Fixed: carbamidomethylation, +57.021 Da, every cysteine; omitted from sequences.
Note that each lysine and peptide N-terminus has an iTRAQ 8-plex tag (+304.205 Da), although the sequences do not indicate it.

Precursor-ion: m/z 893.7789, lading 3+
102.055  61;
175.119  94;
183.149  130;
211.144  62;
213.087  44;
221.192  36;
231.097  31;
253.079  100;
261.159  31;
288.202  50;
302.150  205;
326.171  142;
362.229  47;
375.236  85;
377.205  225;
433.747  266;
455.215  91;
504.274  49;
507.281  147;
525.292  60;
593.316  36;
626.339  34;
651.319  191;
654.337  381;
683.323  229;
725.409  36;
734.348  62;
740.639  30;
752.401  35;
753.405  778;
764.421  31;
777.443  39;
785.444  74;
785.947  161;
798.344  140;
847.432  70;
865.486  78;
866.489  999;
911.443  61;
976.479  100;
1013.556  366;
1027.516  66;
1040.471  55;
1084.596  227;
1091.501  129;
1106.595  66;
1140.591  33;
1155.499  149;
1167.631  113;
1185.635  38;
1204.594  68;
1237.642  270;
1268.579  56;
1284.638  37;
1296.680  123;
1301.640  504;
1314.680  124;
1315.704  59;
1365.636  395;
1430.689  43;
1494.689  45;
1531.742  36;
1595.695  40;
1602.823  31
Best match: GYEVLFATEPLDEIM(+15.99)M(+15.99)ESLR
Assignment confidence: 99%
Other possibilities: none found
Theoretical neutral mass: 2678.3126 Da; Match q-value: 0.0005; Protein: Heat shock protein Hsp90 (HSP90, B7GEF7); Location: 534-553; Neutral mass: 2678.315 Da
Peak labels:
102.055  61 E immonium;
175.119  94 y1;
183.149  130 internal-PL-CO;
211.144  62 internal-PL;
213.087  44 internal-TE-H2O;
221.192  36 unknown;
231.097  31 internal-TE;
253.079  100 unknown;
261.159  31 internal-LF;
288.202  50 y2;
302.150  205 unknown;
326.171  142 internal-PLD;
362.229  47 b1;
375.236  85 y3;
377.205  225 unknown;
433.747  266 unknown;
455.215  91 internal-EPLD;
504.274  49 y4;
507.281  147 b2-H2O;
525.292  60 b2;
593.316  36 unknown;
626.339  34 a3;
651.319  191 y5;
654.337  381 b3;
683.323  229 y11++;
725.409  36 a4;
734.348  62 y6-CH4SO;
740.639  30 unknown;
752.401  35 unknown;
753.405  778 b4;
764.421  31 unknown;
777.443  39 unknown;
785.444  74 unknown;
785.947  161 unknown;
798.344  140 y6;
847.432  70 y7-CH4SO;
865.486  78 unknown;
866.489  999 b5;
911.443  61 unknown;
976.479  100 y8-CH4SO;
1013.556  366 b6;
1027.516  66 unknown;
1040.471  55 y8;
1084.596  227 b7;
1091.501  129 y9-CH4SO;
1106.595  66 unknown;
1140.591  33 unknown;
1155.499  149 y9;
1167.631  113 b8-H2O;
1185.635  38 b8;
1204.594  68 unknown;
1237.642  270 unknown;
1268.579  56 y10;
1284.638  37 unknown;
1296.680  123 b9-H2O;
1301.640  504 y11-CH4SO;
1314.680  124 b9;
1315.704  59 unknown;
1365.636  395 y11;
1430.689  43 unknown;
1494.689  45 y12;
1531.742  36 unknown;
1595.695  40 unknown;
1602.823  31 unknown

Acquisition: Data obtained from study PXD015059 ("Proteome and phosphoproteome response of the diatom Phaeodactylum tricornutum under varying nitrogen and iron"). Sample: Phaeodactylum tricornutum. Conditions of this sample: material: cells. Protease used: trypsin. What were the spectra measured on? LTQ Orbitrap Velos.